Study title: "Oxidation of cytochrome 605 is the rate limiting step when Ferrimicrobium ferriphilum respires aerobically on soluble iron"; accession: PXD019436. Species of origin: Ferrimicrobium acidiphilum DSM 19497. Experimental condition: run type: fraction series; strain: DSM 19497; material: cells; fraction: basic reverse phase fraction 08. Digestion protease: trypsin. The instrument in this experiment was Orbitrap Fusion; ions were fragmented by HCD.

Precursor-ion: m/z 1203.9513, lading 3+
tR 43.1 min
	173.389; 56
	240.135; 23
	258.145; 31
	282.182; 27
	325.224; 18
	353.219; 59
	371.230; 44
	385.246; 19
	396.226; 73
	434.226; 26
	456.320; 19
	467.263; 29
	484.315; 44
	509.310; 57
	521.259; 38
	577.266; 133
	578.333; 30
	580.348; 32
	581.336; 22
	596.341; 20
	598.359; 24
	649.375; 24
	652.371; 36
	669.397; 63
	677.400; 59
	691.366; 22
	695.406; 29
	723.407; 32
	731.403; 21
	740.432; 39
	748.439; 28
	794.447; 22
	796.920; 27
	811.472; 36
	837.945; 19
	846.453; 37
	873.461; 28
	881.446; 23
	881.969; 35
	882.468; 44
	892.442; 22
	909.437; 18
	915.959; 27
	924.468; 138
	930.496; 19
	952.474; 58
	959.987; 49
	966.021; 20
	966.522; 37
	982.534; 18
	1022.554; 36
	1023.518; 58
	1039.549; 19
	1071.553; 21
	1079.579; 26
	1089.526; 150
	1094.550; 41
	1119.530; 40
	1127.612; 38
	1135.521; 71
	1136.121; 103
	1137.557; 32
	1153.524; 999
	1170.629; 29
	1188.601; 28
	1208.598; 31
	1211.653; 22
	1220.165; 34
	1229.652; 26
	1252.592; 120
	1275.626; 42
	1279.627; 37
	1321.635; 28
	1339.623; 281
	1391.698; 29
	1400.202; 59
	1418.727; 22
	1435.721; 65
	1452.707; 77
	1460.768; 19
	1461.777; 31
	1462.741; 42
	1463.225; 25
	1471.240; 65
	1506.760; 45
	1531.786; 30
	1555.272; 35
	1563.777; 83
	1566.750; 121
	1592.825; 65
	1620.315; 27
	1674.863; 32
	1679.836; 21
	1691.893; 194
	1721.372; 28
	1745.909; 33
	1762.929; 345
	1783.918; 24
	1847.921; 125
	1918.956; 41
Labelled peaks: 1153.524 y10, 1762.929 b19, 1339.623 y12, 1691.893 b18, 1089.526 y10-CH4SO, 924.468 y17++, 577.266 y10++, 1847.921 y17, 1566.750 y14, 1252.592 y11, 1136.121 b24++, 1563.777 y31++, 1452.707 y13, 396.226 PALN internal, 1135.521 y10-H2O, 1471.240 y29++, 1435.721 y28++, 1592.825 b17, 669.397 b7, 1400.202 y27++, 353.219 b4-H2O, 509.310 PALNL internal, 959.987 y18++, 1506.760 y30++, 882.468 b19++ isotope, 484.315 b5, 371.230 b4, 1275.626 y12-CH4SO, 1918.956 y18, 740.432 b8, 521.259 y5, 1127.612 b24-NH3++, 966.522 b21++ isotope, 846.453 b18++, 811.472 b9, 1022.554 b22++, 652.371 b7-NH3, 1555.272 y31-NH3++, 881.969 b19++, 1220.165 b26-H2O++, 1745.909 b19-NH3, 580.348 b6-H2O, 1674.863 b18-NH3, 723.407 b8-NH3, 258.145 b3, 1461.777 b16, 1531.786 y31-CH4SO++, 1170.629 b25-H2O++, 1391.698 y27-NH3++, 873.461 b19-NH3++, 1188.601 y11-CH4SO, 915.959 y17-NH3++, 1620.315 y32++, 796.920 b17++, 282.182 PAL internal, 434.226 y4, 1079.579 b23++, 1783.918 y17-CH4SO, 598.359 b6, 240.135 b3-H2O, 794.447 b9-NH3, 581.336 b6-NH3, 691.366 y7, 731.403 b16++, 1679.836 y15, 966.021 b21++, 596.341 PALNLS internal, 930.496 b20++, 456.320 a5, 837.945 b18-NH3++, 1039.549 b12, 909.437 y8, 982.534 b11
Sequence: AVSLLNAAAGNGIAHTMVAPALNLSVPM[Oxidation]W[Dioxidation]GLSGTEK (85%) / something unlisted (15%)
Mods: oxidation on M28 and dioxidation on W29; Calculated mass: 3608.8331 Da; Bonds covered: 24 of 35; From protein: Uncharacterized protein (FEAC_24950, A0A0D8FU75); Protein's organism: Ferrimicrobium acidiphilum; Observed mass: 3608.832 Da